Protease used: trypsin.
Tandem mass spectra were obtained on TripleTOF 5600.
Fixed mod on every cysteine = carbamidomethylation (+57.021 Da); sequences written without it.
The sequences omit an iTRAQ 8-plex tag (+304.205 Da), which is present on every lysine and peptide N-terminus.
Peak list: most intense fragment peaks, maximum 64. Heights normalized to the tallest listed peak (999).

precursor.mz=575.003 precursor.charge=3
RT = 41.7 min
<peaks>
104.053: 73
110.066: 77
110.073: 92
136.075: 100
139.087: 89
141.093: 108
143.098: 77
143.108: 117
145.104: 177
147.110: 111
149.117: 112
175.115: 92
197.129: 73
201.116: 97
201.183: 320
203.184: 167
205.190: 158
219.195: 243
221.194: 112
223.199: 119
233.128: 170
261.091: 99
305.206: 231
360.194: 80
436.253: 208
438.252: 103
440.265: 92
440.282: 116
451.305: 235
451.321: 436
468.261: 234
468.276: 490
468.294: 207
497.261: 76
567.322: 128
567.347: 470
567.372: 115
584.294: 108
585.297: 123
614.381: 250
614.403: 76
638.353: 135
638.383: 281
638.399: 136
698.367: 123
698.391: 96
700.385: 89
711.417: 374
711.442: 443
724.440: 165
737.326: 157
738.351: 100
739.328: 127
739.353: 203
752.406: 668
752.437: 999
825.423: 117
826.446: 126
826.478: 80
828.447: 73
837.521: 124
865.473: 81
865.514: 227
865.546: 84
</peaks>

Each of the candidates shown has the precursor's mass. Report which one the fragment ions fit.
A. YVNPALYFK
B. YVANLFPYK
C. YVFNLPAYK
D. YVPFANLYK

B, sequence YVANLFPYK. Tally of matched b and y ions: 3 for A, 8 for B, 5 for C and 4 for D.

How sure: 99%
Fragment assignments:
immonium Y: 136.08
a1: 440.28
y1: 451.32
b1: 468.28
b2: 567.35
y2: 614.38
b3: 638.38
y3: 711.44
b4: 752.44
a5: 837.52
b5: 865.51